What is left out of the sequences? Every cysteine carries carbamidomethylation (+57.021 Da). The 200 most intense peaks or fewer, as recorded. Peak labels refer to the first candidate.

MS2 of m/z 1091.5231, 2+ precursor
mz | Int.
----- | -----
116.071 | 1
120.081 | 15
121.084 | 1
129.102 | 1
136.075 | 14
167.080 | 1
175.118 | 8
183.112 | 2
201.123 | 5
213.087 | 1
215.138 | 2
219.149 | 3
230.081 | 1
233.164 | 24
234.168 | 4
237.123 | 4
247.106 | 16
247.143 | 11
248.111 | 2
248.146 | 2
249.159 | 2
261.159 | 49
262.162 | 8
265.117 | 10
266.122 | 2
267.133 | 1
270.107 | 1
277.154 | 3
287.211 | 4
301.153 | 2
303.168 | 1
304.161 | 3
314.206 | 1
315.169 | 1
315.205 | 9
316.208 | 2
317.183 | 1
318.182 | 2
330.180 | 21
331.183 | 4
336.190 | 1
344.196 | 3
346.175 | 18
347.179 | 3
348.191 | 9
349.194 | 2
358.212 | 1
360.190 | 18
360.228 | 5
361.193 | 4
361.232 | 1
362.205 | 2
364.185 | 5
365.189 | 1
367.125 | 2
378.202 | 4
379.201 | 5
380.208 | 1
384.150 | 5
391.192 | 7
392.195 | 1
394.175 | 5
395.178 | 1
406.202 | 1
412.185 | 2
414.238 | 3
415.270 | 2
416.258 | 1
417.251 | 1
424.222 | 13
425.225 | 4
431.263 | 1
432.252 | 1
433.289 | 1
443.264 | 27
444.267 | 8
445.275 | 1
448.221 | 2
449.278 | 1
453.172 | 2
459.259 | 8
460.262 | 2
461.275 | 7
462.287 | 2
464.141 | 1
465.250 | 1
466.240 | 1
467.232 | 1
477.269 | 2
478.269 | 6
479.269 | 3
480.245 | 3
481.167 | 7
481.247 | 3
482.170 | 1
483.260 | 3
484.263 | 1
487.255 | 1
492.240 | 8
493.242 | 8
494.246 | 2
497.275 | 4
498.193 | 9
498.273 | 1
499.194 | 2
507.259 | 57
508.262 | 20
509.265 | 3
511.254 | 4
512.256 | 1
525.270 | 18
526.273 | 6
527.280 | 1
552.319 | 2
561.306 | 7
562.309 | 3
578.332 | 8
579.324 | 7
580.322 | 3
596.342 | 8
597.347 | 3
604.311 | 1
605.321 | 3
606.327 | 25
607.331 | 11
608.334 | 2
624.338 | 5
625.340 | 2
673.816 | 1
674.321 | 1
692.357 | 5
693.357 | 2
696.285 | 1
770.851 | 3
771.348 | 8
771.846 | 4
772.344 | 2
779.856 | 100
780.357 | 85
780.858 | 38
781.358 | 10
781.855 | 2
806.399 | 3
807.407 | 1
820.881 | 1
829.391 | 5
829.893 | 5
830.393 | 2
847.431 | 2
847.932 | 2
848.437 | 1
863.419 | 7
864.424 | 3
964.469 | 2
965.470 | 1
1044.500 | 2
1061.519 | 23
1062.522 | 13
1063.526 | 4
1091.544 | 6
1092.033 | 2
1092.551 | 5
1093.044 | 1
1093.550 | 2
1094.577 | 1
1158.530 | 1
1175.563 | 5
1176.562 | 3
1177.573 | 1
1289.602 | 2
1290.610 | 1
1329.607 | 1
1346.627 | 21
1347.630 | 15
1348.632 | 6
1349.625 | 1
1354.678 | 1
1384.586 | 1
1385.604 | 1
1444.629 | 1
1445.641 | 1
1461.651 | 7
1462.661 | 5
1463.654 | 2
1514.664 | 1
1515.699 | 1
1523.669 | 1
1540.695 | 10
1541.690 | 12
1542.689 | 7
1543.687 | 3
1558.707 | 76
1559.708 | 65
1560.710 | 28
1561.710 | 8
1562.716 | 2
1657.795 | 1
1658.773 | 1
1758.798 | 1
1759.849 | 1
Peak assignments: y15^2+ (779.856), y15^2+ iso1 (780.357), y15 (1558.707), y15 iso1 (1559.708), b4-H2O (507.259), b2 (261.159), y15^2+ iso2 (780.858), y15 iso2 (1560.710), b5-H2O (606.327), a2 (233.164), y10 (1061.519), y13 (1346.627), b4-H2O iso1 (508.262), b4 (525.270), internal LYT-H2O (360.190), internal YTV-H2O (346.175), internal YT-H2O (247.106), y13 iso1 (1347.630), immonium F (120.081), immonium Y (136.075), b3 (424.222), y10 iso1 (1062.522), y15-NH3 (1541.690), b5-H2O iso1 (607.331), y15-H2O (1540.695), internal YT (265.117), y15^2+ iso3 (781.358), internal PN(deam)GNN (498.193), y15 iso3 (1561.710), a5 (596.342), y1 (175.118), y15-NH3^2+ (771.348), b2 iso1 (262.162), y4 (492.240), y15-NH3 iso1 (1542.689), y14 (1461.651), y3 (391.192), y8 (863.419), y13 iso2 (1348.632), b4 iso1 (526.273), b5 (624.338), y16^2+ (829.391), y14 iso1 (1462.661), y6 (692.357), y16^2+ iso1 (829.893), internal TV (201.123), y11 (1175.563), internal PN(deam)GN (384.150), internal YTV (364.185), internal LYT-H2O iso1 (361.193), y15-NH3^2+ iso1 (771.846), b3 iso1 (425.225), internal LYT (378.202), y10 iso2 (1063.526), internal YT-CO (237.123), a2 iso1 (234.168), a4 (497.275), y15-H2O^2+ (770.851), b4-H2O iso2 (509.265), a5 iso1 (597.347), internal YTV-H2O iso1 (347.179), y8 iso1 (864.424), y2 (304.161), internal LY (277.154), y5 (605.321), y11 iso1 (1176.562), y7 (806.399), y15-NH3 iso2 (1543.687), y12 (1289.602), y14 iso2 (1463.654), y16^2+ iso2 (830.393), internal LYTV (477.269), y9 (964.469), b5 iso1 (625.340), internal PN(deam)GNN iso1 (499.194), y10-NH3 (1044.500), b5-H2O iso2 (608.334), y6 iso1 (693.357), internal YT-H2O iso1 (248.111), internal LY-CO (249.159), internal TV-H2O (183.112), internal YT iso1 (266.122), y15-NH3^2+ iso2 (772.344), internal LT (215.138), immonium F iso1 (121.084), y14-NH3 (1444.629), y13 iso3 (1349.625), y12 iso1 (1290.610), y9 iso1 (965.470), internal PN(deam)G (270.107), y7 iso1 (807.407), internal PN(deam) (213.087), y13^2+ (673.816), y11 iso2 (1177.573), y13^2+ iso1 (674.321), y3 iso1 (392.195), y11-NH3 (1158.530), internal YTV iso1 (365.189), y13-NH3 (1329.607), y16-NH3^2+ (820.881), y14-NH3 iso1 (1445.641), b4 iso2 (527.280)
Leading candidate: FLYTVPN(deam)GNNPTGNSLTSER (confidence 99%)
Precursor error: -1.0 ppm; Share of listed intensity explained: 78%; Bond coverage: 18 of 19; Taxon: Homo sapiens; Observed mass: 2181.032 Da; Order taken from the database: F1-L2

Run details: In terms of species, the sample is from Homo sapiens. Digestion: trypsin. For these spectra the fragmentation method was HCD.